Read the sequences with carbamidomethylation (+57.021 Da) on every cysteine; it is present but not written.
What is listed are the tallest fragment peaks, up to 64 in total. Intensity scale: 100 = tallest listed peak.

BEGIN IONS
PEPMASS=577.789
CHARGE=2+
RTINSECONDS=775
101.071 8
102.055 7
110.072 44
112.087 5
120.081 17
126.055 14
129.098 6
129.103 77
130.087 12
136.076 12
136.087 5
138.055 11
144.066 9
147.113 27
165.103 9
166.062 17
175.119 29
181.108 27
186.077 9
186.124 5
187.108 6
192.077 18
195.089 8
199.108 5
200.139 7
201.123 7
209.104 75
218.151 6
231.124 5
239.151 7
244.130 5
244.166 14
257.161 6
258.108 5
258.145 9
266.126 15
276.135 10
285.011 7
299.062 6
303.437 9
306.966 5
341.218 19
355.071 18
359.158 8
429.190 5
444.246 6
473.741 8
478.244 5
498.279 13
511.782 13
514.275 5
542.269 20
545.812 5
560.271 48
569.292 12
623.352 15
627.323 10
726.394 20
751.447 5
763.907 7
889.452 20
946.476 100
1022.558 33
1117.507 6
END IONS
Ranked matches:
1. AHGYVEHSVR - 99%
Mods: none; Elemental formula: C50H75N17O15; Backbone bonds with an ion: 7 of 9; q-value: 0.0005; Taxon: Homo sapiens; Observed mass: 1153.563 Da; Stretches of unproven order: H7-V9
Explained peaks:
102.055  imm E
110.072  imm H
112.087  imm R-NH3
136.076  imm Y
175.119  y1
181.108  a2
187.108  int(SV)
195.089  int(HG)
209.104  b2
257.161  y2-NH3
266.126  b3
429.190  b4
473.741  y8^2+
498.279  y4
542.269  y9^2+
627.323  y5
726.394  y6
889.452  y7
946.476  y8

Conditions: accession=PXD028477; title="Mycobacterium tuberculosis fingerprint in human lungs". The study covers Homo sapiens and Mycobacterium tuberculosis H37Rv. Recorded for this sample: material: exhaled breath condensate; extract: total protein, trypsin digest. The peptides result from digestion with trypsin. MS/MS acquired on Q Exactive HF-X.